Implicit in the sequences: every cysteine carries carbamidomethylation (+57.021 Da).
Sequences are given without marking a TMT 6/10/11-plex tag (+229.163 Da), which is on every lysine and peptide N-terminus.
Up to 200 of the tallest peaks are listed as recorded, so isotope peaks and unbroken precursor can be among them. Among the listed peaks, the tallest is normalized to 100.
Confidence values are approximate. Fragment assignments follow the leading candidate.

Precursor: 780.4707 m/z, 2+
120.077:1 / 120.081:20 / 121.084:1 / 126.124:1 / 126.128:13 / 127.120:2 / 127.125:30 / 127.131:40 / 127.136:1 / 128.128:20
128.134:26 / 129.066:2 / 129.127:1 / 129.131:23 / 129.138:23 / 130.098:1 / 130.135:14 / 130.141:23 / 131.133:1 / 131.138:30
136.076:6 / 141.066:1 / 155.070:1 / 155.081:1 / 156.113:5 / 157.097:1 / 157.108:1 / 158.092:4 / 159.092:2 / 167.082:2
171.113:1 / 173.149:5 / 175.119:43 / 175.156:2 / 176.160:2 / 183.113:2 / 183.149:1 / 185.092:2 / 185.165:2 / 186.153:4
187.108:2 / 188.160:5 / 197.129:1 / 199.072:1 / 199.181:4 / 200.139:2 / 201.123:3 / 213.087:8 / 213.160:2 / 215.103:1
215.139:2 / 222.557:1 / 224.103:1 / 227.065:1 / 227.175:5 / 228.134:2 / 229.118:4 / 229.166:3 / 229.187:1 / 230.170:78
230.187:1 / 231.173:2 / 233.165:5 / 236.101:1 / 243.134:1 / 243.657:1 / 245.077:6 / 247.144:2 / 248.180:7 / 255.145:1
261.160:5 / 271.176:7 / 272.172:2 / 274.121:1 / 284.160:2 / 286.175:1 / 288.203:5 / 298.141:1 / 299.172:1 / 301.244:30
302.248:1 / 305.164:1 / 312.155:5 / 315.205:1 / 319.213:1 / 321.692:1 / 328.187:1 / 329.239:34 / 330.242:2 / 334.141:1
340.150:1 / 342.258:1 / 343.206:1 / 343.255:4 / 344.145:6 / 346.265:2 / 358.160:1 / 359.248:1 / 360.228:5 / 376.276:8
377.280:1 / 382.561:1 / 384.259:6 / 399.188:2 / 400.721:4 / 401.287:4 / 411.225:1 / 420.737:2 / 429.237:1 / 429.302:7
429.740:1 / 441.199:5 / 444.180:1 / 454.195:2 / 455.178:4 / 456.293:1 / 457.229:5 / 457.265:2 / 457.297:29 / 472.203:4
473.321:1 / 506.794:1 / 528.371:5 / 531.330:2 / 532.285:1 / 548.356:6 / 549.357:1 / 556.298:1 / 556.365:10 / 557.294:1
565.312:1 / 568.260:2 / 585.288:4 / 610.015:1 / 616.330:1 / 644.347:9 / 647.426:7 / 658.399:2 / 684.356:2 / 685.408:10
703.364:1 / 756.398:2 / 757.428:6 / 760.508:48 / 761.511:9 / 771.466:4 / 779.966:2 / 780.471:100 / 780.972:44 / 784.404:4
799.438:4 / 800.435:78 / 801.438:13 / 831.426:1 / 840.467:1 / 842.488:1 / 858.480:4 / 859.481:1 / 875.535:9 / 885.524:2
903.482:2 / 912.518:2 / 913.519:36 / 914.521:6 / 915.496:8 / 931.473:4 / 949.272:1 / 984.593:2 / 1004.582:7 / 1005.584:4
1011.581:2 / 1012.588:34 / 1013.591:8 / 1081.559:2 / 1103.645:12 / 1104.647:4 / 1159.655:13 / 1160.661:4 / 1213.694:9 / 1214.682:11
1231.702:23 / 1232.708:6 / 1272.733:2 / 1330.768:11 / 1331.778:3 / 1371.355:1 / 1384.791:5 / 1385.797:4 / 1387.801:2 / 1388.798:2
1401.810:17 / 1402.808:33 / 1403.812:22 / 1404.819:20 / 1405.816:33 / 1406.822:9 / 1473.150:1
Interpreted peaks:
* 120.081 = Imm-F
* 121.084 = Imm-F 13C
* 126.124 = reporter
* 126.128 = reporter
* 127.120 = reporter
* 127.125 = reporter
* 127.131 = reporter
* 127.136 = reporter
* 128.128 = reporter
* 128.134 = reporter
* 129.127 = reporter
* 129.131 = reporter
* 129.138 = reporter
* 130.135 = reporter
* 130.141 = reporter
* 131.133 = reporter
* 131.138 = reporter
* 157.108 = y1-H2O
* 158.092 = y1-NH3
* 175.119 = y1
* 185.165 = internal IV-CO
* 199.181 = internal LI-CO
* 200.139 = internal QV-CO
* 201.123 = internal VE-CO
* 213.160 = internal IV
* 227.065 = internal ED-H2O
* 227.175 = internal LI
* 228.134 = internal QV
* 229.118 = internal VE
* 230.170 = tag ion
* 231.173 = tag ion 13C
* 233.165 = internal FL-CO
* 245.077 = internal ED
* 247.144 = internal VF
* 261.160 = internal FL
* 271.176 = y2-NH3
* 288.203 = y2
* 301.244 = a1
* 302.248 = a1 13C
* 328.187 = internal DIV
* 329.239 = b1
* 330.242 = b1 13C
* 340.150 = internal EDI-H2O
* 344.145 = internal VED
* 358.160 = internal EDI
* 360.228 = internal IVF
* 384.259 = y3-NH3
* 401.287 = y3
* 429.302 = a2
* 457.229 = internal VEDI
* 457.297 = b2
* 472.203 = internal QVED
* 528.371 = a3
* 531.330 = y4-NH3
* 548.356 = y4
* 549.357 = y4 13C
* 556.365 = b3
* 647.426 = y5
* 685.408 = b4
* 760.508 = y6
* 761.511 = y6 13C
* 771.466 = p-H2O++
* 780.471 = p++
* 780.972 = p++ 13C
* 800.435 = b5
* 801.438 = b5 13C
* 875.535 = y7
* 885.524 = a6
* 913.519 = b6
* 914.521 = b6 13C
* 984.593 = a7
* 1004.582 = y8
* 1005.584 = y8 13C
* 1012.588 = b7
* 1013.591 = b7 13C
* 1103.645 = y9
* 1104.647 = y9 13C
* 1159.655 = b8
* 1160.661 = b8 13C
* 1213.694 = y10-H2O
* 1214.682 = y10-NH3
* 1231.702 = y10
* 1232.708 = y10 13C
* 1272.733 = b9
Candidates, best first: {"VQVEDIVFLIR": "99%"}
Elemental formula: C70[13C]4H123N16[15N]O19; Calculated mass: 1558.9286 Da; Error: -1.1 ppm; Share of listed intensity explained: 74%; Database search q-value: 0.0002; Neutral mass: 1558.927 Da; Order taken from the database: none

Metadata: Species sampled: Homo sapiens. Recorded for this sample: material: lung tissue; clinical group: never-smoker lung adenocarcinoma without EGFR or ALK alteration; extract: tryptic peptides, high-pH reversed-phase fraction, global proteome; fraction: 13. Proteolysis: trypsin. Instrument and fragmentation method: Q Exactive, HCD.